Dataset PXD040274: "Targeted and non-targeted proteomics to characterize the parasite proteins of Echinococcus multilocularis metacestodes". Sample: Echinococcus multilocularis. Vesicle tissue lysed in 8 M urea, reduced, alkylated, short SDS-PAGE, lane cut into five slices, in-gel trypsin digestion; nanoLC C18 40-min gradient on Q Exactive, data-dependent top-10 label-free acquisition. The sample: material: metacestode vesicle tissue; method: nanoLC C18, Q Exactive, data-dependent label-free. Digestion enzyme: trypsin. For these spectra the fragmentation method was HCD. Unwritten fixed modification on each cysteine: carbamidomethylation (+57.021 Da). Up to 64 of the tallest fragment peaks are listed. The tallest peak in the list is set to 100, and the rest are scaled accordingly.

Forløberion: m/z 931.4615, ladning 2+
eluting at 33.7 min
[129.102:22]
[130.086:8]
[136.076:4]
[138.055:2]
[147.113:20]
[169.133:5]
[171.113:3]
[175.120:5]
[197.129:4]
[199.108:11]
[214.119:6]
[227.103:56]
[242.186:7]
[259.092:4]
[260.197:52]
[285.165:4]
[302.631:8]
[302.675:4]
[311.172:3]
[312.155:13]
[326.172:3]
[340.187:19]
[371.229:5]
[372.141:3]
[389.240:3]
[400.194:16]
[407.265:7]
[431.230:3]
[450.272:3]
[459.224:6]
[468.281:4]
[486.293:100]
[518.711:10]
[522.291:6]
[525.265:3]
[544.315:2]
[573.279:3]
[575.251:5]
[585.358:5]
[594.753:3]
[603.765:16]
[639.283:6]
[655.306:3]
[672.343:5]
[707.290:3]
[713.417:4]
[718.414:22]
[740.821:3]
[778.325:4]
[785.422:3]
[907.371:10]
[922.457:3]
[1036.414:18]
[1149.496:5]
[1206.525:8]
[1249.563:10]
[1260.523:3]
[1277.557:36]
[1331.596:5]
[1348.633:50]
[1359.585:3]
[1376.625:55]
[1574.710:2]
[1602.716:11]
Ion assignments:
147.113  y1+
260.197  y2+
389.240  y3+
486.293  y4+
585.358  y5+
713.417  y7+
285.165  b2+
400.194  b3+
707.290  b5+
778.325  b6+
907.371  b7+
1036.414  b8+
518.711  b8++
1149.496  b9+
575.251  b9++
1206.525  b10+
603.765  b10++
1277.557  b11+
639.283  b11++
1376.625  b12+
1602.716  b14+
129.102  y1-H2O+
130.086  y1-NH3+
242.186  y2-H2O+
371.229  y3-H2O+
468.281  y4-H2O+
594.753  b10-H2O++
1260.523  b11-NH3+
1359.585  b12-NH3+
1249.563  a11+
1348.633  a12+
922.457  precursor-H2O++
169.133  int. VP-CO
171.113  int. LG
197.129  int. VP
199.108  int. PE-CO
227.103  int. PE
259.092  int. EE
326.172  int. VPE
340.187  int. PEI
Peptide: RQDCFAEELGAVPEIK (0.99)
Formula: C80H128N22O27S
Precursor mass error: +2.4 ppm
Backbone bonds with an ion: 13 of 15
Measured neutral mass: 1860.908 Da
Stretches of unproven order: R1-Q2, C4-F5